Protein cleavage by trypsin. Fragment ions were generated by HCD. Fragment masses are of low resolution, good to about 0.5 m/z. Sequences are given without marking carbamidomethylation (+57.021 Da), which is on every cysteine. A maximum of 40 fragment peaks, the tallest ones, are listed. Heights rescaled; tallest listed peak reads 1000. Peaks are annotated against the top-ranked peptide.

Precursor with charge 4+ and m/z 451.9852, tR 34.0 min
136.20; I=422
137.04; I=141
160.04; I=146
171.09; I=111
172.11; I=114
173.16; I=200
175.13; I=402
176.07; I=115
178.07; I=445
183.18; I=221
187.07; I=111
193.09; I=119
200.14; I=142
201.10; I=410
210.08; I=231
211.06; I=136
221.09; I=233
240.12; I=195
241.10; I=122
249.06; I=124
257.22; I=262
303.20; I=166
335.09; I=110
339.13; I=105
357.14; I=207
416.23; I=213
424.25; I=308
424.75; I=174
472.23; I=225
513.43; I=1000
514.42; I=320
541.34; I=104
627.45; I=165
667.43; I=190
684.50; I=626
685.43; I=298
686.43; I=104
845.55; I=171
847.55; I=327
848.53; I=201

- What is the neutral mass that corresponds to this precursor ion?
  1803.912 Da, which is the difference m/z − 1.00728 multiplied by 4.

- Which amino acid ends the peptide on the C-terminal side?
  Arginine, written R.

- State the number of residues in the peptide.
  Length: 16 residues.

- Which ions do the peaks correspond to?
  y1 = 175.13 | y2 = 303.20 | y3 = 416.23 | y4 = 513.43 | y4^2 = 257.22 | y5 = 627.45 | y6 = 684.50 | y7 = 847.55 | y7^2 = 424.25 | b4 = 472.23 | b2-18 = 240.12 | b5-18 = 541.34 | y12^2 or y6-17 = 667.43 | immonium Y = 136.20 | y4 isotope = 514.42 | y6 isotope = 685.43 | y7 isotope = 848.53

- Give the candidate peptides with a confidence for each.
  KEVDSGNDIYGNPIKR
Probability: 99%

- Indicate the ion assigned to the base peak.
  The ion observed at m/z 513.43 is y4. It represents the last 4 residues (PIKR), charge 1+.

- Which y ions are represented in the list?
  y1, y2, y3, y4, y5, y6 and y7.

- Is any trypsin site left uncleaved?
  Missed after K1 and K15; count 2.